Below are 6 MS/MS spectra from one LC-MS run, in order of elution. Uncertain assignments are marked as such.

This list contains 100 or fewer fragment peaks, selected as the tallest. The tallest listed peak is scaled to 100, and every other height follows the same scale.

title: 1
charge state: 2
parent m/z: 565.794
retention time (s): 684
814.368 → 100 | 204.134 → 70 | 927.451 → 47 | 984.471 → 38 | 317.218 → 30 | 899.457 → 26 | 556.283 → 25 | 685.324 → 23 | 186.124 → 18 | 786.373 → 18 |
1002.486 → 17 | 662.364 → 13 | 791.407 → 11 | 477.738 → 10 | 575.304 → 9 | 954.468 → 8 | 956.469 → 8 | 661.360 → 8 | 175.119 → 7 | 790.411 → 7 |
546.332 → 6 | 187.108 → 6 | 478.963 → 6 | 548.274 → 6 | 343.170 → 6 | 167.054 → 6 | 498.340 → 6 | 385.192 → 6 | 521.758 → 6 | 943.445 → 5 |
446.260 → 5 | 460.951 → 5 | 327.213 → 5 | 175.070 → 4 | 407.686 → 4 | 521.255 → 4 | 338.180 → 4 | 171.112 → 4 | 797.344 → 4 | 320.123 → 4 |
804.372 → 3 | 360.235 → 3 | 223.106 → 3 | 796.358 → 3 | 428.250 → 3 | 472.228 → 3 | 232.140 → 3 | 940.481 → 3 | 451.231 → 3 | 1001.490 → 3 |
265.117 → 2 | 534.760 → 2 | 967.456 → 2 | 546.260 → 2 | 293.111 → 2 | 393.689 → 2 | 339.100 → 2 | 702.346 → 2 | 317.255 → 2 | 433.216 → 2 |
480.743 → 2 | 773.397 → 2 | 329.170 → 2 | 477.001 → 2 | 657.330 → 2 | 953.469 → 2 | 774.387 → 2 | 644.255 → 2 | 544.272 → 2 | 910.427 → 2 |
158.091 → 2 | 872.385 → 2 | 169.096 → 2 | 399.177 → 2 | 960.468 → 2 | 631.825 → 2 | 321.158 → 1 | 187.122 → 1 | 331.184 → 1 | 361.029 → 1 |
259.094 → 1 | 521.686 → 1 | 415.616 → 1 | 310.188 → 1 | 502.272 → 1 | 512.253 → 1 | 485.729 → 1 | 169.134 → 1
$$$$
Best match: AVRNDEELGK
Confidence: 0.99
Peak labels:
* 204.13 = y2
* 317.22 = y3
* 446.26 = y4
* 575.30 = y5
* 804.37 = y7
* 960.47 = y8
* 480.74 = y8^2
* 171.11 = b2
* 327.21 = b3
* 556.28 = b5
* 685.32 = b6
* 343.17 = b6^2
* 814.37 = b7
* 407.69 = b7^2
* 927.45 = b8
* 984.47 = b9
* 186.12 = y2-18
* 187.11 = y2-17
* 428.25 = y4-18
* 943.45 = y8-17
* 472.23 = y8-17^2
* 521.76 = y9-17^2
* 310.19 = b3-17
* 796.36 = b7-18
* 797.34 = b7-17
* 399.18 = b7-17^2
* 910.43 = b8-17
* 657.33 = a6
* 786.37 = a7
* 899.46 = a8
* 259.09 = internal-EE

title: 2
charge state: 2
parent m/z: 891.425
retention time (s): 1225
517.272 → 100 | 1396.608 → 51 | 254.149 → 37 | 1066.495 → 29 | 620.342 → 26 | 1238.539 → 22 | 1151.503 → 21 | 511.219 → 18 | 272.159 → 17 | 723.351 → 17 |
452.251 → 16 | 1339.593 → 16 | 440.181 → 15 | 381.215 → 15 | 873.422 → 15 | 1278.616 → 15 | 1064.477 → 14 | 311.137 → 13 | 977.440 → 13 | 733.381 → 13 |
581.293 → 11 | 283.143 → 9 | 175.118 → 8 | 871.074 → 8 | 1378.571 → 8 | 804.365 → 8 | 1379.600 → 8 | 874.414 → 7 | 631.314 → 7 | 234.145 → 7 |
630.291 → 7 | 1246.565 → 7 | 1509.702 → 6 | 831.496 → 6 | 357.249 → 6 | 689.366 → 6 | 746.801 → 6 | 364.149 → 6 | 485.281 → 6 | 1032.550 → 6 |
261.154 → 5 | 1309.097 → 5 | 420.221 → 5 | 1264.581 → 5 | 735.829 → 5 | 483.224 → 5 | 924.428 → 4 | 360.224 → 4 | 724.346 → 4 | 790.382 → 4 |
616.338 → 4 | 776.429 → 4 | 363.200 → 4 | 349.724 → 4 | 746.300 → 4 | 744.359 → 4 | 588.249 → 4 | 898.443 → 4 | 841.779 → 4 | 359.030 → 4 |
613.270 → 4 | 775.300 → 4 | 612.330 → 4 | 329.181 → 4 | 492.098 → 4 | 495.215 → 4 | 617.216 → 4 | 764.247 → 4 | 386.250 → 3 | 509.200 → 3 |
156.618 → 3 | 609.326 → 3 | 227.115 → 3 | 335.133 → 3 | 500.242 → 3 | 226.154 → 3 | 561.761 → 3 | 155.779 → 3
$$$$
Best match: ASLIGTSSSSC(cam)NVPGSTR as its M+1 isotope
Confidence: 0.99
Peak labels:
* 175.12 = y1
* 363.20 = y3
* 420.22 = y4
* 517.27 = y5
* 616.34 = y6
* 977.44 = y9
* 1064.48 = y10
* 1151.50 = y11
* 1238.54 = y12
* 1339.59 = y13
* 1396.61 = y14
* 1509.70 = y15
* 272.16 = b3
* 1264.58 = b13
* 500.24 = y5-17
* 1379.60 = y14-17
* 254.15 = b3-18
* 612.33 = b7-18
* 873.42 = b10-18
* 1246.57 = b13-18

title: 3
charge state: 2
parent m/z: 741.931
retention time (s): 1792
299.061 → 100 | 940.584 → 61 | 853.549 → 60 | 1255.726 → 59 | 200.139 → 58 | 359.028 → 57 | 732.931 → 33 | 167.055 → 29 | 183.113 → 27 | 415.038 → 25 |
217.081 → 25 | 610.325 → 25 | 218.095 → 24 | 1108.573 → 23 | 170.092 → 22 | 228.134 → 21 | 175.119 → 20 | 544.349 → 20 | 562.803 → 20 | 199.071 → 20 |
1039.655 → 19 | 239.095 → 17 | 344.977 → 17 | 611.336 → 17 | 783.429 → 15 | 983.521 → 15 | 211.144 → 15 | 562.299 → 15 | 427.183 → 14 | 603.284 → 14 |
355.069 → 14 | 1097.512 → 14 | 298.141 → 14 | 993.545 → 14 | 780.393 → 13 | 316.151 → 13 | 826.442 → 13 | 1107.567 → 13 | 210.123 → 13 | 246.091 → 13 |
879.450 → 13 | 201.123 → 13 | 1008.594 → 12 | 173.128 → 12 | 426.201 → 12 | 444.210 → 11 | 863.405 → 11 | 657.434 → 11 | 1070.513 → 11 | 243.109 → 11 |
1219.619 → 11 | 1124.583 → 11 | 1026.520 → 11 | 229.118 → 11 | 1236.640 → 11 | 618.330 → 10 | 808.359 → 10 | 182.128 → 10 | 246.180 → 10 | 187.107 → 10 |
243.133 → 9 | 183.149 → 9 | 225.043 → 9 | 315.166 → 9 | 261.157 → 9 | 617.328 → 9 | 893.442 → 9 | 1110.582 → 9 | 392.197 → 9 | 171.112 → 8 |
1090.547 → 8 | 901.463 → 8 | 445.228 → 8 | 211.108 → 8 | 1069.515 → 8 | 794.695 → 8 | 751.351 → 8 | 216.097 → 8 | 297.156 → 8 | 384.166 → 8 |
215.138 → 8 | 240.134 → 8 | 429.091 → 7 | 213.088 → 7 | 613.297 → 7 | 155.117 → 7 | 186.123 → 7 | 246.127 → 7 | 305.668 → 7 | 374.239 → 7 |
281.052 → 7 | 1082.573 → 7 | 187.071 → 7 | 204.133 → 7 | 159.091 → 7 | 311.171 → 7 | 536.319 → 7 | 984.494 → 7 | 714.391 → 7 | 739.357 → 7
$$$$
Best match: QVSEVSPVLGLQVK
Confidence: 0.75
Peak labels:
* 246.18 = y2
* 374.24 = y3
* 544.35 = y5
* 657.43 = y6
* 853.55 = y8
* 940.58 = y9
* 1039.66 = y10
* 1255.73 = y12
* 228.13 = b2
* 315.17 = b3
* 444.21 = b4
* 826.44 = b8
* 210.12 = b2-18
* 211.11 = b2-17
* 297.16 = b3-18
* 298.14 = b3-17
* 426.20 = b4-18
* 427.18 = b4-17
* 200.14 = a2
* 732.93 = precursor-18^2
* 316.15 = internal-VSE

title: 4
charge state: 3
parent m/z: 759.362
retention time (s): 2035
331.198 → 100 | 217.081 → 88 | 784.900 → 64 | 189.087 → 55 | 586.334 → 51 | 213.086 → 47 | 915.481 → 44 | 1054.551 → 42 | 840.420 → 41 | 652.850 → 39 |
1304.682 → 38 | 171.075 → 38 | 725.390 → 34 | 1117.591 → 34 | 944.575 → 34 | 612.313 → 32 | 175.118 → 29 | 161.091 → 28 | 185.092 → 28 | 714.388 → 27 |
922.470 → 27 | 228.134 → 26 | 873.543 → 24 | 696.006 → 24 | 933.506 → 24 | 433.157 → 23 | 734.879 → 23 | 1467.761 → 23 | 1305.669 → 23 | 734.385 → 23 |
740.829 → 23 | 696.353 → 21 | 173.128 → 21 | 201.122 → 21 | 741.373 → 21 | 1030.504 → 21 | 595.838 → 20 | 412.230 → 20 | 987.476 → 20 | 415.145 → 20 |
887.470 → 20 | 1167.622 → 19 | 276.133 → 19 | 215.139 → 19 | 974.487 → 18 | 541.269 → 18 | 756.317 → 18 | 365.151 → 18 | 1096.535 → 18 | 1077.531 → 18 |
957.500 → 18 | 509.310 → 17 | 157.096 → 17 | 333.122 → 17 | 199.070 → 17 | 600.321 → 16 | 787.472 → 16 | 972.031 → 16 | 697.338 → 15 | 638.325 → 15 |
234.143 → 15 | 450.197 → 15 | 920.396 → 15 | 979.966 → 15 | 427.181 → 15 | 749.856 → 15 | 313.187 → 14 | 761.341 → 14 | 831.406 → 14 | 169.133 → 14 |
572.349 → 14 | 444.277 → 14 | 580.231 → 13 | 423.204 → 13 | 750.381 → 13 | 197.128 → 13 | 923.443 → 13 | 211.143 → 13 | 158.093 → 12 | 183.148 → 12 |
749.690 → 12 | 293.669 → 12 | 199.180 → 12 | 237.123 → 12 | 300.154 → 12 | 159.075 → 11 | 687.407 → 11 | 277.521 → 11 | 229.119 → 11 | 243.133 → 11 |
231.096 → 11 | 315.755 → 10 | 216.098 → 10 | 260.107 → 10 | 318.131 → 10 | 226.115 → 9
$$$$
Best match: TDTDFQTYN(deam)GDGFKLQIPSK
Confidence: 0.95
Peak labels:
* 234.14 = y2
* 331.20 = y3
* 444.28 = y4
* 572.35 = y5
* 509.31 = y9^2
* 1304.68 = y12
* 652.85 = y12^2
* 1467.76 = y13
* 734.39 = y13^2
* 784.90 = y14^2
* 922.47 = y16^2
* 979.97 = y17^2
* 1030.50 = y18^2
* 217.08 = b2
* 318.13 = b3
* 433.16 = b4
* 580.23 = b5
* 313.19 = y3-18
* 157.10 = y3-18^2
* 586.33 = y11-18^2
* 840.42 = y15-17^2
* 199.07 = b2-18
* 415.15 = b4-18
* 189.09 = a2
* 734.88 = y13^2 13C

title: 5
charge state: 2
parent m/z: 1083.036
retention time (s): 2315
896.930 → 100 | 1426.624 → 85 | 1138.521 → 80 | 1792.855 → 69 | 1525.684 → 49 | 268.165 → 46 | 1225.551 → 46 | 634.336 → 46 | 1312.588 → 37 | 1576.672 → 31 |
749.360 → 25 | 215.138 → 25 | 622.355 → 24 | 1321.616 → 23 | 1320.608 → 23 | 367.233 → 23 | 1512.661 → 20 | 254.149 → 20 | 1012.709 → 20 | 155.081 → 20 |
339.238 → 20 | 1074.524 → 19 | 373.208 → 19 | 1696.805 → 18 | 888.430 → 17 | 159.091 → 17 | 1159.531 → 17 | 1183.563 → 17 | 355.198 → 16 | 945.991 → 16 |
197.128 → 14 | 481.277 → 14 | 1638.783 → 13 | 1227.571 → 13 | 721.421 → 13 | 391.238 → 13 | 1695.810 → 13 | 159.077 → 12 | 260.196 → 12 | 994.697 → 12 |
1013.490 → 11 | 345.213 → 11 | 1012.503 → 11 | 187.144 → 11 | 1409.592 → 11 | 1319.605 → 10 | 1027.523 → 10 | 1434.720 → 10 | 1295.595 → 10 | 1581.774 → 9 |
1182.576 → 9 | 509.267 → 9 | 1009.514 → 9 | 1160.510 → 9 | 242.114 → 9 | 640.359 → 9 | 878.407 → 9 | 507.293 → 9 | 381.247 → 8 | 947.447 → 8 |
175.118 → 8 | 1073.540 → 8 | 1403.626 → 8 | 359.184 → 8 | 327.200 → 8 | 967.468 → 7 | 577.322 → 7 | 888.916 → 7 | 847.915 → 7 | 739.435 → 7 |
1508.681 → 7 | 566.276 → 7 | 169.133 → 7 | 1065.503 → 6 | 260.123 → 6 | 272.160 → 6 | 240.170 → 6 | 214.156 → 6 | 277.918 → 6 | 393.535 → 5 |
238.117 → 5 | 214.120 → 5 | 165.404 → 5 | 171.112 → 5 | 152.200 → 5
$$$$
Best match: LTGTPGLVNSSPYEDGWMIK
Confidence: 0.75
Peak labels:
* 260.20 = y2
* 391.24 = y3
* 577.32 = y4
* 634.34 = y5
* 749.36 = y6
* 878.41 = y7
* 1138.52 = y9
* 1225.55 = y10
* 1312.59 = y11
* 1426.62 = y12
* 1525.68 = y13
* 1638.78 = y14
* 1695.81 = y15
* 1792.86 = y16
* 896.93 = y16^2
* 947.45 = y17^2
* 215.14 = b2
* 272.16 = b3
* 373.21 = b4
* 640.36 = b7
* 739.44 = b8
* 1409.59 = y12-17
* 1508.68 = y13-17
* 197.13 = b2-18
* 254.15 = b3-18
* 355.20 = b4-18
* 509.27 = b6-18
* 622.36 = b7-18
* 721.42 = b8-18
* 187.14 = a2
* 345.21 = a4
* 1074.52 = precursor-17^2
* 155.08 = internal-PG
* 159.08 = internal-TG
* 171.11 = internal-GL
* 214.12 = internal-VN
* 242.11 = internal-TGT-18
* 260.12 = internal-TGT
* 268.17 = internal-PGL
* 327.20 = internal-LVN
* 367.23 = internal-PGLV
* 481.28 = internal-PGLVN
* 159.09 = imm W
* 1696.81 = y15 13C

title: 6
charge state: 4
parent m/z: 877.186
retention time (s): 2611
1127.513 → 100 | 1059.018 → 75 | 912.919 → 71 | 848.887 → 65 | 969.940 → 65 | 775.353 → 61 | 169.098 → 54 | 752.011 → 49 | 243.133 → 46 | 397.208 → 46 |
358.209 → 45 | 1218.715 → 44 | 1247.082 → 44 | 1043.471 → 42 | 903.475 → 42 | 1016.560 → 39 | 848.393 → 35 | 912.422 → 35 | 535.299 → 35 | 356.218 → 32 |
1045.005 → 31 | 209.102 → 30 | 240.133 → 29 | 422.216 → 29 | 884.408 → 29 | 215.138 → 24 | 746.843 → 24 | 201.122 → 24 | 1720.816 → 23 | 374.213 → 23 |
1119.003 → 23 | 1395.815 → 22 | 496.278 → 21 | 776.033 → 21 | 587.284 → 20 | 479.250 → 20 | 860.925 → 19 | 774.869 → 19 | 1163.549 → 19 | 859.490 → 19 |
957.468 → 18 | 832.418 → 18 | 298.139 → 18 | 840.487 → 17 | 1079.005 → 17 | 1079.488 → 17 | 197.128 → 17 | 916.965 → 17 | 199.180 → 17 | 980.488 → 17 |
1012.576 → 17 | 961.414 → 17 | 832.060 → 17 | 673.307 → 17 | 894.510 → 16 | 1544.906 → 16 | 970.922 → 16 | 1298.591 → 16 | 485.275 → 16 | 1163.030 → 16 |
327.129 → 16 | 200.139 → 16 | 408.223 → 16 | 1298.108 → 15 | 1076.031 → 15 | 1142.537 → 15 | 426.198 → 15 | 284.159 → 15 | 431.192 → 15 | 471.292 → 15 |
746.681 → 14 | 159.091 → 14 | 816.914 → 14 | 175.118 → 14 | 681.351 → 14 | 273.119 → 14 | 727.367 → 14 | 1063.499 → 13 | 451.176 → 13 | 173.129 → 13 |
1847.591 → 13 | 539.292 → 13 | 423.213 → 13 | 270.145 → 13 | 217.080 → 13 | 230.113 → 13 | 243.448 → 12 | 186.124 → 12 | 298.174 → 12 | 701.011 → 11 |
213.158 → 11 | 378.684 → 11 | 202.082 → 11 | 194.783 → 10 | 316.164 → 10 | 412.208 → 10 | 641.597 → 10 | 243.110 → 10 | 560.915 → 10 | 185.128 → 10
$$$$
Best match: IEIVGTNIATPAAPAFNGAFGFGDTN(deam)GGPRTDQAR as its M+1 isotope
Confidence: 0.90
Peak labels:
* 175.12 = y1
* 374.21 = y3
* 479.25 = y9^2
* 587.28 = y11^2
* 673.31 = y13^2
* 746.84 = y14^2
* 775.35 = y15^2
* 848.89 = y16^2
* 884.41 = y17^2
* 912.92 = y18^2
* 969.94 = y19^2
* 1043.47 = y20^2
* 1079.01 = y21^2
* 1127.51 = y22^2
* 752.01 = y22^3
* 1163.03 = y23^2
* 1247.08 = y25^2
* 243.13 = b2
* 356.22 = b3
* 840.49 = b8
* 1012.58 = b10
* 961.41 = y19-17^2
* 1119.00 = y22-17^2
* 215.14 = a2
* 240.13 = internal-PAA
* 243.11 = internal-NGA
* 270.15 = internal-ATP
* 273.12 = internal-GTN
* 316.16 = internal-PAF
* 327.13 = internal-N(deam)GGP
* 408.22 = internal-PAAPA

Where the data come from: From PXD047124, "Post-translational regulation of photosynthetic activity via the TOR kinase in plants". Material from Nicotiana benthamiana was analysed. The proteins underwent trypsin digestion. The fragmentation method was HCD, and the measurements were made on Q Exactive.